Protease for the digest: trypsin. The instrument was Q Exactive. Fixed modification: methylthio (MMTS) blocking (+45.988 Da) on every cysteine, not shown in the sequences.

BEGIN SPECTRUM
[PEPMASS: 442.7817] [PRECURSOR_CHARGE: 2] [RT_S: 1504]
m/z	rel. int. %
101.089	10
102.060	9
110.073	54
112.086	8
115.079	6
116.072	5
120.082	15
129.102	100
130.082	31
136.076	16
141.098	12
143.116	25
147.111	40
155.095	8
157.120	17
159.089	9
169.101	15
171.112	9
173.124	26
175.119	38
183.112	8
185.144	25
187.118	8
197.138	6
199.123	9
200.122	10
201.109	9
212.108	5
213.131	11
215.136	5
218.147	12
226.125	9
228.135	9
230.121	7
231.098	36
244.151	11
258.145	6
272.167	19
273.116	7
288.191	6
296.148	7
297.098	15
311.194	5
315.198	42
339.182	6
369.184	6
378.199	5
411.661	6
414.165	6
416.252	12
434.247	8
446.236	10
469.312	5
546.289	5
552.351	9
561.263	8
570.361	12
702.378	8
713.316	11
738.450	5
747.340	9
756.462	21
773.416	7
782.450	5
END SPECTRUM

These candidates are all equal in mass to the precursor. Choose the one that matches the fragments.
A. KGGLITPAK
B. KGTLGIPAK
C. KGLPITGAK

Which one? A, KGGLITPAK. How many b and y ions does each candidate match? 8 for A, 6 for B and 4 for C.

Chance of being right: 99%
Assigned peaks: 129.102 is y_1-H2O, 147.111 is y_1, 218.147 is y_2, 315.198 is y_3, 416.252 is y_4, 469.312 is b_5, 552.351 is b_6-H2O, 570.361 is b_6, 738.450 is b_8, 756.462 is y_8